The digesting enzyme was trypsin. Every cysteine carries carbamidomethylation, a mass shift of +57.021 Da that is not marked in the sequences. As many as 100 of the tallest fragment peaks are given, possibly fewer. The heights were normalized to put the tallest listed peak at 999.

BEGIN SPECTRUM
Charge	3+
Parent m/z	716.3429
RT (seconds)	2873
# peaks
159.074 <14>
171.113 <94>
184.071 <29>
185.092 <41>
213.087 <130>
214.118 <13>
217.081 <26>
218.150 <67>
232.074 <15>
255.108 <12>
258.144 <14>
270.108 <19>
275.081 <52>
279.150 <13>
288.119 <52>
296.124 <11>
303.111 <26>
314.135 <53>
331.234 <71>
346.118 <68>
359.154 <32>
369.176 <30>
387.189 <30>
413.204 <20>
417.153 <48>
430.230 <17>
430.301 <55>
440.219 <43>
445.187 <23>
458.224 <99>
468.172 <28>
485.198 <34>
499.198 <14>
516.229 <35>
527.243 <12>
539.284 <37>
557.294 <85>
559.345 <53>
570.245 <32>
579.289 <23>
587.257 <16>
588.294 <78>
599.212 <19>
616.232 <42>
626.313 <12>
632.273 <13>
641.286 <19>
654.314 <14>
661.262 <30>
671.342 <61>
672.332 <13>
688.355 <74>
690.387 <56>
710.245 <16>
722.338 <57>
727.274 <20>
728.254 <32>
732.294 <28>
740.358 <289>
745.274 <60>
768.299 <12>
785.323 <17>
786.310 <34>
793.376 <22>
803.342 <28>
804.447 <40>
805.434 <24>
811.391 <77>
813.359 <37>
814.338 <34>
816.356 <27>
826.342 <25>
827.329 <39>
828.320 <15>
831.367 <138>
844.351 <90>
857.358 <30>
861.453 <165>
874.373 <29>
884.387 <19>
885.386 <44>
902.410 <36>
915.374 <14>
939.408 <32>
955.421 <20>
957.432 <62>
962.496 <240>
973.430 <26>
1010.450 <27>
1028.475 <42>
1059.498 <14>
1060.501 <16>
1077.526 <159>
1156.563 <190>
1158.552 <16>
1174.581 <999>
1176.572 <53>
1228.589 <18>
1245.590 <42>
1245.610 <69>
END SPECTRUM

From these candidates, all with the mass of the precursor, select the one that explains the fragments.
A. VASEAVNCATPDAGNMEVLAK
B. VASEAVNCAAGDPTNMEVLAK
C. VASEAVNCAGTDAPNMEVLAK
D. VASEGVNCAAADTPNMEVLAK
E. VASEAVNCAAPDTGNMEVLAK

Chosen: E (VASEAVNCAAPDTGNMEVLAK).

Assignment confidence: 99%
Peak annotations: 171.113 b2 | 185.092 internal-PD-28 | 213.087 internal-PD | 214.118 internal-VN | 217.081 internal-SE | 218.150 y2 | 232.074 internal-CA | 258.144 b3 | 270.108 internal-ASE-18 | 275.081 internal-NC | 288.119 internal-ASE | 296.124 internal-PDT-18 | 303.111 internal-CAA | 314.135 internal-PDT | 331.234 y3 | 346.118 internal-NCA | 359.154 internal-ASEA | 369.176 b4-18 | 387.189 b4 | 417.153 internal-NCAA | 430.230 a5 | 430.301 y4 | 440.219 b5-18 | 445.187 internal-AVNC | 458.224 b5 | 485.198 internal-PDTGN | 539.284 b6-18 | 557.294 b6 | 559.345 y5 | 654.314 b7-17 | 671.342 b7 | 690.387 y6 | 813.359 b8-18 | 814.338 b8-17 | 831.367 b8 | 861.453 y8 | 884.387 b9-18 | 885.386 b9-17 | 902.410 b9 | 955.421 b10-18 | 962.496 y9 | 973.430 b10 | 1060.501 y10-17 | 1077.526 y10 | 1156.563 y11-18 | 1174.581 y11 | 1228.589 y12-17 | 1245.610 y12